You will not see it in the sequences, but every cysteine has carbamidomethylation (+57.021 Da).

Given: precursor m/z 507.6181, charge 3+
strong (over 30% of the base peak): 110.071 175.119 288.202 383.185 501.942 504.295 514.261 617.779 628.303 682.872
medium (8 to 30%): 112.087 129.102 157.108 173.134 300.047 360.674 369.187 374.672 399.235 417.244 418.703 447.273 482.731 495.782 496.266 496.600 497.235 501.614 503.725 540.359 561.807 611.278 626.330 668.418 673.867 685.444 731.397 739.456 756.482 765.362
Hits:
1. RLEN(deam)NHAQLLRR [0.99]
PTMs: deamidation on N4
Theoretical neutral mass: 1519.8332 Da
Error: -0.5 ppm
Explained intensity: 76%
Bonds covered: 9 of 11
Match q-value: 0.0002
From protein: Caveolae-associated protein 2 (CAVIN2, O95810)
Residues: 141-152
Measured neutral mass: 1519.832 Da
Residues the ladder does not order: L9-R11
Peaks accounted for: 110.071 (immonium H), 112.087 (immonium R-NH3), 157.108 (y1-H2O+), 175.119 (y1+), 374.672 (b6-NH3++), 383.185 (b6++), 399.235 (b3+), 418.703 (b7++), 447.273 (y7++), 482.731 (b8++), 495.782 (y8-NH3++), 497.235 (b4-NH3+), 501.614 (precursor-H2O+++), 501.942 (precursor-NH3+++), 504.295 (y8++), 514.261 (b4+), 540.359 (y4-NH3+), 561.807 (y9++), 611.278 (b5-NH3+), 626.330 (y10++), 628.303 (b5+), 668.418 (y5-NH3+), 673.867 (b11++), 682.872 (y11++), 685.444 (y5+), 739.456 (y6-NH3+), 756.482 (y6+), 765.362 (b6+)

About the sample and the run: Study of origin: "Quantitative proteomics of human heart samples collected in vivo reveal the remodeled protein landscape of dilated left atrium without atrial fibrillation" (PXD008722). The sample was sourced from Homo sapiens. The sample: material: right atrium biopsy; clinical group: mitral valve regurgitation; fraction: 11. The digestion used trypsin. Tandem mass spectra were obtained on Q Exactive by means of HCD fragmentation.